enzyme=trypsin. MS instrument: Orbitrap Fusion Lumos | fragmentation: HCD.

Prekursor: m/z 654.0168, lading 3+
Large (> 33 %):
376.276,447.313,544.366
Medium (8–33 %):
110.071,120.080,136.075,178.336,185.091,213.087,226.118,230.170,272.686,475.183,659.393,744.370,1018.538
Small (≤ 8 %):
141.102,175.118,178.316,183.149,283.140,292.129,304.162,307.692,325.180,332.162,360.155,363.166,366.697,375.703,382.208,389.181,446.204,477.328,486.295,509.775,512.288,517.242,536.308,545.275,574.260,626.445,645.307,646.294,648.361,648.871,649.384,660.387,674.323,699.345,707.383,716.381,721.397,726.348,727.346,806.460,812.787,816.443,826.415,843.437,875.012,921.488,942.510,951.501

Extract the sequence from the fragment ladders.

Precursor m/z 654.0168 at 3+ works out to 1959.029 Da neutral mass.

Reading the y ions from the C-terminus, with water plus a proton (19.018) as the start:
y1 376.276: +357.258 = K(+229.16)
y2 447.313: +71.037 = A
y3 544.366: +97.053 = P
y4 659.393: +115.027 = D
y5 806.460: +147.067 = F
y6 921.488: +115.028 = D
y7 1018.538: +97.050 = P
From the end of the y ladder to the whole peptide (MH+): 941.50 = an unresolved gap

b series from the N-terminal end, starting value H+ (1.007):
b(n) 382.208: +381.201 = an unresolved gap
b(n) 545.275: +163.067 = Y
b(n) 744.370: +199.095 = a gap consistent with A + Q
b(n) 843.437: +99.067 = V
b(n) 942.510: +99.073 = V

What the steps support is {381.201}Y{199.095}VVPDFDPAK[TMT6plex]; they leave the rest open.

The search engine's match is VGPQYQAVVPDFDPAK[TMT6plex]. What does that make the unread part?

The gap of 381.201 is VGPQ, calculated 381.201.
The gap of 199.095 is QA, calculated 199.096.
Calculated mass 1959.030 Da; observed 1959.029 Da.

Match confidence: 0.99
Explained peaks: 376.276 = y1, 447.313 = y2, 544.366 = y3, 272.686 = y3^2, 659.393 = y4, 806.460 = y5, 921.488 = y6, 1018.538 = y7, 509.775 = y7^2, 382.208 = b4, 545.275 = b5, 744.370 = b7, 843.437 = b8, 942.510 = b9, 727.346 = b7-17, 826.415 = b8-17, 185.091 = PD-28 internal, 213.087 = PD internal, 226.118 = PQ internal, 283.140 = GPQ internal, 292.129 = QY internal, 360.155 = PDF internal, 363.166 = YQA internal, 389.181 = PQY internal, 446.204 = GPQY internal, 475.183 = PDFD internal, 517.242 = PQYQ internal, 120.080 = imm F, 136.075 = imm Y, 230.170 = cleaved tag